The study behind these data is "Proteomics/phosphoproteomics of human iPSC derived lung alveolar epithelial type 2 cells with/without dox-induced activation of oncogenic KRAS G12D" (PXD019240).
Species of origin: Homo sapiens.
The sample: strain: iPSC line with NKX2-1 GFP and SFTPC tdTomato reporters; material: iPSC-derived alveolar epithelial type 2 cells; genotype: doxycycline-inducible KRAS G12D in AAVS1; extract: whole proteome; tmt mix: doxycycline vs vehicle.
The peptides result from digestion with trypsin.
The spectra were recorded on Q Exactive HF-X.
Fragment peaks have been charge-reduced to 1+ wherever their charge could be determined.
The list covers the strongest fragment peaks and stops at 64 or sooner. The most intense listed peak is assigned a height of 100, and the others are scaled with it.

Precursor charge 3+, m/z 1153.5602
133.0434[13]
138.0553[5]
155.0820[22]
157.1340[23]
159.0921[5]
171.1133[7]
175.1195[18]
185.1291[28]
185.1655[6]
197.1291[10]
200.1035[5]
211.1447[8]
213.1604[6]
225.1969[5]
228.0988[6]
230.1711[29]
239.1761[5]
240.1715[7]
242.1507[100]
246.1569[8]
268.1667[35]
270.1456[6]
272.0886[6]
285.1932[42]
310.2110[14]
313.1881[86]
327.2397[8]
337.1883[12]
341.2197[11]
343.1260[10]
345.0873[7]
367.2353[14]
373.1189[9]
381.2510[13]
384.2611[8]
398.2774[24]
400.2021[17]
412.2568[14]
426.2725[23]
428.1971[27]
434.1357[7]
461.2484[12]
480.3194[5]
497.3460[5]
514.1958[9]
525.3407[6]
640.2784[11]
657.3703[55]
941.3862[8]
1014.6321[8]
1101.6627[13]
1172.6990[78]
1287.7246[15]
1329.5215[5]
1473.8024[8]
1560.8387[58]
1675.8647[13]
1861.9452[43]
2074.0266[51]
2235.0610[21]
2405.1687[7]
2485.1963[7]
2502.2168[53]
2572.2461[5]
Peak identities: y1 +R 175.1195 | y2 +A 246.1569 | y4 +TN 461.2484 | y6 +PV 657.3703 | y7 +K[TMT6plex] 1014.6321 | y8 +S 1101.6627 | y9 +A 1172.6990 | y10 +D 1287.7246 | y11 +W 1473.8024 | y12 +S 1560.8387 | y13 +D 1675.8647 | y14 +W 1861.9452 | y16 +PD 2074.0266 | y21 2572.2461 | b2 +AL 185.1291 | b3 +G 242.1507 | b4 +A 313.1881 | b5 +L 426.2725 | b6 +V 525.3407 | a2 157.1340 | a4 285.1932 | a5 398.2774 | a6 497.3460 | int(PG) 155.0820 | int(LG) 171.1133 | int(LV-CO) 185.1655 | int(PV) 197.1291 | int(LV) 213.1604 | int(PGL) 268.1667 | int(GALV) 341.2197 | int(C[Carbamidomethyl]PD) 373.1189 | int(PGLC[Carbamidomethyl]) 428.1971 | int(DSC[Carbamidomethyl]A) 434.1357 | int(PDWD) 514.1958 | int(PGLC[Carbamidomethyl]PD) 640.2784 | immonium C(cam) 133.0434 | immonium W 159.0921 | intact tag 230.1711
Suggested sequence: ALGALVDSC[Carbamidomethyl]APGLC[Carbamidomethyl]PDWDSWDASK[TMT6plex]PVTNAR
Estimated probability: 99%
Other possibilities: -
Theoretical neutral mass: 3457.6598 Da | Mass error: -0.3 ppm | Matched intensity: 77% | Bond coverage: 19 of 29 | Species: Homo sapiens | Residues the ladder does not order: A1-L2, D7-C9, A10-C14, P15-D16, P25-V26, T27-N28